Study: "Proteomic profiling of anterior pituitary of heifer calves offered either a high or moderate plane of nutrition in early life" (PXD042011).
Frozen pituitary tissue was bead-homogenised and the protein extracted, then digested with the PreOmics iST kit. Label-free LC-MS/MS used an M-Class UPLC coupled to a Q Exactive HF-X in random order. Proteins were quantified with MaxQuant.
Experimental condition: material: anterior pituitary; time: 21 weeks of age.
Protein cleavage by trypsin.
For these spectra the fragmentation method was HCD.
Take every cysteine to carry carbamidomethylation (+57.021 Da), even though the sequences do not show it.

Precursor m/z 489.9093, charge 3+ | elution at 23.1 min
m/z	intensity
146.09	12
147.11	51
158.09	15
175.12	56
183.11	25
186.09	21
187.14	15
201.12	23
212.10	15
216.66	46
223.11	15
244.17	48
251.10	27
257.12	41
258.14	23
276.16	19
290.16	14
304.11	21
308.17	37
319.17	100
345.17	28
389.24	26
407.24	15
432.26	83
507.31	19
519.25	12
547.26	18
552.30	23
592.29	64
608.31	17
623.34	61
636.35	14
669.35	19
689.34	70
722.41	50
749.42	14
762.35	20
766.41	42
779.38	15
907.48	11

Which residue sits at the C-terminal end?
Residue: arginine (R).

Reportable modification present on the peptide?
None to report.

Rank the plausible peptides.
#1 GLHVSNNGPCLGSR (very strong)

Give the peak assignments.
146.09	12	none
147.11	51	none
158.09	15	y1-NH3
175.12	56	y1
183.11	25	none
186.09	21	none
187.14	15	none
201.12	23	none
212.10	15	none
216.66	46	none
223.11	15	none
244.17	48	none
251.10	27	none
257.12	41	none
258.14	23	internal-LGS
276.16	19	none
290.16	14	b3-H2O
304.11	21	none
308.17	37	b3
319.17	100	y3
345.17	28	y6²⁺
389.24	26	none
407.24	15	b4
432.26	83	y4
507.31	19	none
519.25	12	none
547.26	18	none
552.30	23	none
592.29	64	y5
608.31	17	b6
623.34	61	none
636.35	14	none
669.35	19	none
689.34	70	y6
722.41	50	none
749.42	14	none
762.35	20	b8-NH3
766.41	42	none
779.38	15	b8
907.48	11	none